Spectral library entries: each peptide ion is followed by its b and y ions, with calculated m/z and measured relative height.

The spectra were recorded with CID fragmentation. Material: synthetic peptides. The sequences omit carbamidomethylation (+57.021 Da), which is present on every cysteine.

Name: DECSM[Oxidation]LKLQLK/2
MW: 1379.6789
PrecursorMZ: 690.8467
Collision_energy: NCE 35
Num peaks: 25
245.077 7 b2
260.197 17 y2
371.763 2 y6 2+
388.255 12 y3
405.107 13 b3
445.281 2 y7 2+
488.797 6 y8 2+
492.139 3 b4
497.223 2 b8 2+
501.340 51 y4
561.252 5 b9 2+
568.812 98 y9 2+
617.794 4 b10 2+
629.434 32 y5
633.333 100 y10 2+
639.175 9 b5
742.519 23 y6
752.259 17 b6
880.354 6 b7
889.554 12 y7
976.586 30 y8
993.438 21 b8
1121.497 28 b9
1136.617 8 y9
1234.581 26 b10

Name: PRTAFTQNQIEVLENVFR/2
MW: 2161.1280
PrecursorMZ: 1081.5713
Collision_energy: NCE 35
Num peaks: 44
322.187 2 y2
355.209 2 b3
421.256 6 y3
426.246 2 b4
522.765 1 b9 2+
535.299 64 y4
573.314 7 b5
579.307 2 b10 2+
643.828 11 b11 2+
664.341 17 y5
674.362 6 b6
680.865 2 y11 2+
693.362 10 b12 2+
749.904 4 b13 2+
777.425 28 y6
802.421 15 b7
814.426 9 b14 2+
868.952 2 y14 2+
871.447 12 b15 2+
876.494 90 y7
904.471 4 y15 2+
916.464 20 b8
920.981 16 b16 2+
954.994 2 y16 2+
994.515 4 b17 2+
1005.536 38 y8
1033.045 21 y17 2+
1044.522 22 b9
1118.620 31 y9
1157.606 22 b10
1246.679 23 y10
1286.649 94 b11
1360.722 40 y11
1385.717 31 b12
1488.781 20 y12
1498.801 26 b13
1589.828 37 y13
1627.844 100 b14
1736.897 19 y14
1741.887 14 b15
1807.934 19 y15
1840.955 9 b16
1908.981 31 y16
1988.024 27 b17

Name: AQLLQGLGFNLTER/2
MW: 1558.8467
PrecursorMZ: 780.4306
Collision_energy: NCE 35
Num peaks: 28
304.162 4 y2
313.187 16 b3
405.209 14 y3
418.717 3 y7 2+
426.271 18 b4
475.259 3 y8 2+
503.769 5 y9 2+
518.293 16 y4
554.330 23 b5
567.799 5 y10 2+
611.351 8 b6
624.341 7 y11 2+
632.336 32 y5
680.883 34 y12 2+
724.435 41 b7
744.912 15 y13 2+
781.457 1 b8
836.426 100 y7
928.525 19 b9
949.510 19 y8
1006.532 88 y9
1042.568 7 b10
1134.590 41 y10
1155.652 12 b11
1247.674 20 y11
1256.700 7 b12
1360.758 7 y12
1385.742 8 b13

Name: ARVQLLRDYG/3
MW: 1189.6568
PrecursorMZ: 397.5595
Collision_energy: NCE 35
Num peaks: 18
228.146 26 b2
239.103 4 y2
284.682 51 b5 2+
312.161 23 y5 2+
327.214 32 b3
341.224 51 b6 2+
354.130 11 y3
368.703 21 y6 2+
419.275 23 b7 2+
455.272 32 b4
476.788 32 b8 2+
482.267 11 y8 2+
510.231 70 y4
558.320 100 b9 2+
560.317 2 y9 2+
568.357 32 b5
623.315 70 y5
736.399 19 y6

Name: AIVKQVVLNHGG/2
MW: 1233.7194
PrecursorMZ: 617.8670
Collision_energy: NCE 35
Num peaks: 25
185.128 7 b2
270.120 23 y3
284.197 11 b3
348.195 2 y7 2+
384.163 35 y4
412.292 8 b4
426.289 2 b8 2+
476.272 48 y9 2+
483.311 4 b9 2+
497.247 59 y5
525.806 79 y10 2+
540.350 23 b5
551.840 100 b10 2+
580.351 48 b11 2+
582.348 12 y11 2+
596.315 63 y6
639.419 31 b6
695.383 45 y7
738.487 51 b7
823.442 72 y8
851.571 48 b8
951.537 35 y9
965.614 34 b9
1050.605 17 y10
1102.673 15 b10

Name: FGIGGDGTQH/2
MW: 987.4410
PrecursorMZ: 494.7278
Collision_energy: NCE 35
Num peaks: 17
156.077 3 y1
205.097 15 b2
318.181 11 b3
336.141 1 y7 2+
375.203 9 b4
385.183 2 y3
392.683 40 y8 2+
421.194 4 y9 2+
432.224 2 b5
442.204 13 y4
547.251 7 b6
557.231 7 y5
614.253 28 y6
671.274 100 y7
784.358 12 y8
833.379 2 b9
841.380 8 y9

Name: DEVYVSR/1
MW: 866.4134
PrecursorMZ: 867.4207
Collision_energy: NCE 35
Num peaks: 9
245.077 2 b2
262.151 1 y2
344.145 14 b3
361.219 1 y3
507.209 14 b4
524.283 4 y4
606.277 5 b5
623.351 62 y5
752.394 100 y6

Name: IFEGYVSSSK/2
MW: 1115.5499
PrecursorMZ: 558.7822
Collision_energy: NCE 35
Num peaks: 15
234.145 4 y2
261.160 34 b2
321.177 4 y3
390.202 9 b3
408.209 11 y4
447.224 3 b4
502.240 6 y9 2+
507.277 10 y5
610.287 4 b5
670.341 6 y6
709.356 6 b6
727.362 33 y7
796.388 2 b7
856.405 100 y8
1003.473 10 y9

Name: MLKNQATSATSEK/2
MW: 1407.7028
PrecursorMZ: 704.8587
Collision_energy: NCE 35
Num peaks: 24
245.132 2 b2
363.187 5 y3
373.227 4 b3
464.235 7 y4
487.270 12 b4
535.272 6 y5
582.796 100 y11 2+
615.328 9 b5
622.304 17 y6
631.806 2 b12 2+
639.338 19 y12 2+
686.365 13 b6
723.352 23 y7
787.413 5 b7
794.389 33 y8
874.445 2 b8
922.448 23 y9
945.482 4 b9
1036.491 80 y10
1046.530 5 b10
1133.562 2 b11
1164.585 12 y11
1262.604 5 b12
1277.670 1 y12

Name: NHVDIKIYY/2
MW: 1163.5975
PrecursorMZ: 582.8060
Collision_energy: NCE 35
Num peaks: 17
182.081 14 y1
233.606 3 b4 2+
252.109 46 b2
345.145 46 y2
351.178 32 b3
407.721 3 y6 2+
410.737 8 b7 2+
458.229 5 y3
466.204 27 b4
492.269 100 b8 2+
525.785 32 y8 2+
699.408 24 y5
707.383 16 b6
814.435 43 y6
820.468 32 b7
913.503 54 y7
983.531 22 b8

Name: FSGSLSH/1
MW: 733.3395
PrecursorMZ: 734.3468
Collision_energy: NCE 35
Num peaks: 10
235.108 7 b2
243.109 100 y2
292.129 1 b3
356.193 17 y3
379.161 19 b4
443.225 14 y4
492.245 28 b5
500.246 81 y5
579.277 68 b6
587.278 41 y6

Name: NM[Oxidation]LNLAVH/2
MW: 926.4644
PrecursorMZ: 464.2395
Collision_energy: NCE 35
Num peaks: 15
156.077 13 y1
255.145 8 y2
262.086 55 b2
326.182 25 y3
333.700 3 y6 2+
375.170 18 b3
407.218 33 y7 2+
439.266 15 y4
489.213 6 b4
553.309 42 y5
602.297 9 b5
666.393 100 y6
673.334 3 b6
772.402 5 b7
813.429 1 y7

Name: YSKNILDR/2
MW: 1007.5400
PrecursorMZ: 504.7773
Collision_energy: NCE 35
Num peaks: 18
175.119 37 y1
247.124 2 b4 2+
251.103 8 b2
290.146 16 y2
303.666 10 b5 2+
360.208 6 b6 2+
379.730 70 y6 2+
403.230 39 y3
417.721 13 b7 2+
423.246 36 y7 2+
493.241 55 b4
516.314 35 y4
606.325 19 b5
630.357 100 y5
719.409 9 b6
758.452 27 y6
834.436 30 b7
845.484 9 y7